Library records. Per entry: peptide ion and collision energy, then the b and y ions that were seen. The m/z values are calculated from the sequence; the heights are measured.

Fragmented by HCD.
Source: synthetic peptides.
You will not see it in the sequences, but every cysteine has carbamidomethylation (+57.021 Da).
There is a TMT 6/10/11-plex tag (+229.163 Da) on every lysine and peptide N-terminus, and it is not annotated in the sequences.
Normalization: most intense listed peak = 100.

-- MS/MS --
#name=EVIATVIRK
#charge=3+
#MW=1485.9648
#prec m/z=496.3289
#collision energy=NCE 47
# peak_mz|Int.|Annotation
458.281|100|b2
359.213|89|b1
571.365|74|b3
376.276|67|y1
642.402|61|b4
515.353|36|y7²⁺
743.450|36|b5
916.614|13|y6
564.887|11|y8²⁺
842.518|7|b6
1029.698|5|y7
532.377|4|y2
556.355|4|b8²⁺
845.577|4|y5
266.692|3|y2²⁺
372.768|3|y4²⁺

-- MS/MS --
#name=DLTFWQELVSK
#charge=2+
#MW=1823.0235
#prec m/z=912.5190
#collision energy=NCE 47
# peak_mz|Int.|Annotation
345.197|100|b1
559.329|38|b3
458.281|34|b2
463.308|24|y2
706.397|18|b4
376.276|14|y1
562.376|8|y3
892.477|5|b5
675.460|4|y4
1020.535|4|b6
1149.578|3|b7
804.503|2|y5
932.561|1|y6

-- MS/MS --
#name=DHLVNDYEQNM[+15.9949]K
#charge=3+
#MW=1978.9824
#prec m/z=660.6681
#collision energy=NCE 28
# peak_mz|Int.|Annotation
462.243|100|b6²⁺
637.354|34|y3
608.296|33|b8²⁺
376.276|32|y1
482.256|26|b2
595.340|25|b3
694.409|24|b4
523.311|21|y2
543.775|18|b7²⁺
765.413|18|y4
298.174|17|b3²⁺
404.729|15|b5²⁺
347.708|13|b4²⁺
672.325|13|b9²⁺
923.478|13|b6
894.455|9|y5
383.210|8|y4²⁺
319.181|7|y3²⁺
729.347|6|b10²⁺
808.451|6|b5
1215.584|6|b8
345.197|4|b1
1086.542|4|b7
241.632|3|b2²⁺
529.263|3|y6²⁺
262.159|2|y2²⁺
447.731|2|y5²⁺
1057.519|2|y6
643.798|1|y8²⁺
1286.588|1|y8

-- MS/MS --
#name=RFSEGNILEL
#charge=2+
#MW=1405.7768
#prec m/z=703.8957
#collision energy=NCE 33
# peak_mz|Int.|Annotation
638.348|100|b9²⁺
517.285|72|b7²⁺
573.827|59|b8²⁺
460.743|29|b6²⁺
1033.563|16|b7
920.479|10|b6
1146.647|6|b8
132.102|5|y1
261.145|5|y2
374.229|3|y3
386.271|2|b1
749.414|2|b4
1275.689|2|b9
403.722|1|b5²⁺

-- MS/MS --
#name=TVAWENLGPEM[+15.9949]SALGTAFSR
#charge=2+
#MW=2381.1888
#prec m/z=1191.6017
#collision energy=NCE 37
# peak_mz|Int.|Annotation
501.323|100|b3
430.286|75|b2
331.218|73|b1
930.488|49|b6
816.445|47|b5
687.403|34|b4
1043.572|24|b7
1100.594|18|b8
175.119|17|y1
638.326|17|y6
822.447|16|y8
480.257|15|y4
909.479|12|y9
751.410|11|y7
409.219|7|y3
262.151|6|y2
581.304|5|y5
1631.794|4|b13
1326.689|3|b10

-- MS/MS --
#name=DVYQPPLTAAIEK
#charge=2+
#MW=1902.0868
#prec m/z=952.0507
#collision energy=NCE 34
# peak_mz|Int.|Annotation
735.387|100|b4
1168.714|89|y9
607.329|47|b3
376.276|45|y1
345.197|31|b1
444.266|28|b2
584.861|25|y9²⁺
505.318|16|y2
689.440|15|y4
618.402|13|y3
861.524|12|y6
1071.661|12|y8
760.477|9|y5
832.440|7|b5
1459.836|7|y11
1296.772|6|y10
1558.904|3|y12

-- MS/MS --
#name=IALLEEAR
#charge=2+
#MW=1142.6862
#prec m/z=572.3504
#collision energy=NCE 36
# peak_mz|Int.|Annotation
246.156|100|y2
769.502|48|b5
527.375|47|b3
801.446|44|y7
898.545|43|b6
175.119|40|y1
640.460|40|b4
343.254|31|b1
414.291|30|b2
375.199|22|y3
730.409|11|y6
617.325|9|y5
969.582|9|b7
504.241|5|y4

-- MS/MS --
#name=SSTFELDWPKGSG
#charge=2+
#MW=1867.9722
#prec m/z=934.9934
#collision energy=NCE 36
# peak_mz|Int.|Annotation
674.403|100|y5
1009.504|93|b7
860.483|72|y6
781.393|39|b5
317.202|23|b1
505.282|23|b3
404.234|17|b2
652.350|16|b4
894.477|16|b6
975.510|11|y7
1195.583|11|b8
577.351|10|y4
825.451|9|b10²⁺
1088.594|8|y8
1217.636|4|y9
853.961|3|b11²⁺
897.477|2|b12²⁺
1364.705|2|y10
1465.752|2|y11
1552.785|2|y12

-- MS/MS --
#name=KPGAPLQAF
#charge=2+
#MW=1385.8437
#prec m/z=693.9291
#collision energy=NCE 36
# peak_mz|Int.|Annotation
575.871|100|b7²⁺
511.842|58|b6²⁺
587.428|57|b1
406.773|52|b4²⁺
812.539|27|b4
611.390|21|b8²⁺
455.300|20|b5²⁺
166.086|13|y1
1022.676|13|b6
800.430|12|y8
741.502|7|b3
237.123|4|y2
575.319|4|y5
365.182|3|y3
1150.735|3|b7
909.592|2|b5
646.356|1|y6

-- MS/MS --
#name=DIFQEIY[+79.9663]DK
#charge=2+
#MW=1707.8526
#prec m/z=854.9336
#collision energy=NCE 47
# peak_mz|Int.|Annotation
345.197|100|b1
376.276|29|y1
458.281|27|b2
605.350|16|b3
733.408|12|b4
862.451|9|b5
491.303|4|y2
734.332|2|y3
847.416|1|y4
975.535|1|b6

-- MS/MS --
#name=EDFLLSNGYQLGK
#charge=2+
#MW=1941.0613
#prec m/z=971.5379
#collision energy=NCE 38
# peak_mz|Int.|Annotation
474.240|100|b2
621.308|59|b3
734.392|56|b4
433.297|54|y2
546.381|33|y3
847.476|28|b5
376.276|25|y1
359.213|21|b1
1095.600|19|y8
674.440|16|y4
894.525|15|y6
934.508|10|b6
1208.684|10|y9
1008.568|9|y7
1105.573|8|b8
1048.551|7|b7
837.503|6|y5
1268.636|6|b9
1396.695|5|b10
1321.768|3|y10
1468.836|3|y11
1509.779|2|b11
1566.800|1|b12
1583.863|1|y12

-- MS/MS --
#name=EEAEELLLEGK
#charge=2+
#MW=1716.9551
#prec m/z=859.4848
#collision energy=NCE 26
# peak_mz|Int.|Annotation
433.297|100|y2
562.340|57|y3
675.424|54|y4
1285.672|54|b9
1043.546|53|b7
930.462|46|b6
817.378|44|b5
788.508|40|y5
488.255|37|b2
1156.630|37|b8
901.592|31|y6
359.213|29|b1
688.335|29|b4
1230.714|23|y9
1030.635|21|y7
559.292|20|b3
376.276|17|y1
1359.757|16|y10
1159.677|13|y8